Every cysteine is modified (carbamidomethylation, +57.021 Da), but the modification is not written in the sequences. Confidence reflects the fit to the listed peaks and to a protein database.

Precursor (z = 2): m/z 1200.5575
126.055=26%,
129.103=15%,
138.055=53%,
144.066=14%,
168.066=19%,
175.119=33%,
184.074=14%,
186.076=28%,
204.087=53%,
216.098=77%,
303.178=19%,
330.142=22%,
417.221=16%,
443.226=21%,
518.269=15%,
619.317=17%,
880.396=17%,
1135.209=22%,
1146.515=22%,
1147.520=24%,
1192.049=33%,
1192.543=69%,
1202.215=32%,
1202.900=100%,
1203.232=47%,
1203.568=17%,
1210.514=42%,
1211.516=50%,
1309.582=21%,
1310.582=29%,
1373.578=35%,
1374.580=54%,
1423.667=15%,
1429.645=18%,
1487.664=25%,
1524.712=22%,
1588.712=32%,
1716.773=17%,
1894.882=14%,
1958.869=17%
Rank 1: NTNINQQTLYSDQNM[Oxidation]TTNQR
Estimated probability: 99%
Modified residues: oxidation on M15
Monoisotopic mass: 2399.0772 Da
Explained intensity: 42%
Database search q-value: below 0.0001
Neutral mass: 2399.100 Da
Stretches of unproven order: N1-T2, N5-L9, S11-Q13, N14-M15
Labelled peaks:
126.055=26% "?",
129.103=15% "?",
138.055=53% "?",
144.066=14% "?",
168.066=19% "?",
175.119=33% "y1",
184.074=14% "?",
186.076=28% "?",
204.087=53% "?",
216.098=77% "b2",
303.178=19% "y2",
330.142=22% "b3",
417.221=16% "y3",
443.226=21% "b4",
518.269=15% "y4",
619.317=17% "y5",
880.396=17% "y7",
1135.209=22% "?",
1146.515=22% "y10-CH4SO",
1147.520=24% "y10-CH4SO iso1",
1192.049=33% "?",
1192.543=69% "?",
1202.215=32% "?",
1202.900=100% "?",
1203.232=47% "?",
1203.568=17% "?",
1210.514=42% "y10",
1211.516=50% "y10 iso1",
1309.582=21% "y11-CH4SO",
1310.582=29% "y11-CH4SO iso1",
1373.578=35% "y11",
1374.580=54% "y11 iso1",
1423.667=15% "?",
1429.645=18% "?",
1487.664=25% "?",
1524.712=22% "?",
1588.712=32% "?",
1716.773=17% "?",
1894.882=14% "?",
1958.869=17% "?"

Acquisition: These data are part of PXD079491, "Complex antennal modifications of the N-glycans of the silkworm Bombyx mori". Sample from Bombyx mori. Sample details: extract: HILIC glycopeptide enrichment, trypsin in-solution digest. For digestion, trypsin was used. Mass spectrometer: Q Exactive HF. Fragmentation method: HCD.